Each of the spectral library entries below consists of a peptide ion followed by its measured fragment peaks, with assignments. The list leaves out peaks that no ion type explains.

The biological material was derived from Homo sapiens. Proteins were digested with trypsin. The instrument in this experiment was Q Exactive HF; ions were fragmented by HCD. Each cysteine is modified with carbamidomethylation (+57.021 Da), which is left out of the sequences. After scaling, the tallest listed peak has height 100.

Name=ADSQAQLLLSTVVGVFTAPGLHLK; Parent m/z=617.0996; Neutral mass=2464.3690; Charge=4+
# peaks
(664.414 100) (y6)
(983.567 45) (y9)
(836.498 34) (y8)
(1139.657 34) (y11)
(735.451 28) (y7)
(120.081 26) (imm. F)
(714.341 24) (b7)
(270.145 21) (int. TAP)
(397.255 20) (y3)
(405.223 17) (int. PGLH)
(518.308 17) (int. PGLHL)
(251.150 14) (int. LH)
(256.165 13) (int. VVG)
(1238.726 13) (y12)
(216.098 13) (int. SQ)
(827.425 13) (b8)
(187.071 13) (b2)
(332.710 13) (y6^2)
(173.129 12) (int. LS-CO)
(601.256 12) (b6)
(200.103 12) (int. QA)
(201.124 11) (int. LS)
(473.199 9) (b5)
(313.186 9) (int. AQL)
(696.329 9) (b7-H2O)
(567.360 8) (y5)
(288.156 8) (int. STV)
(697.317 8) (b7-NH3)
(129.102 8) (y1-H2O)
(384.151 8) (b4-H2O)
(1082.634 8) (y10)
(402.162 7) (b4)
(199.180 7) (int. LL-CO)
(159.077 7) (a2)
(339.203 7) (int. APGL)
(227.175 7) (int. LL)
(171.149 6) (int. VV-CO)
(809.416 6) (b8-H2O)
(965.558 6) (y9-H2O)
(355.234 6) (int. QLL)
(810.403 6) (b8-NH3)
(287.135 6) (int. SQA)
(940.510 5) (b9)
(199.145 5) (int. VV)
(157.097 5) (int. VG)
(223.156 5) (int. LH-CO)
(183.113 5) (int. LS-H2O)
(260.196 5) (y2)
//
P(correct): 0.99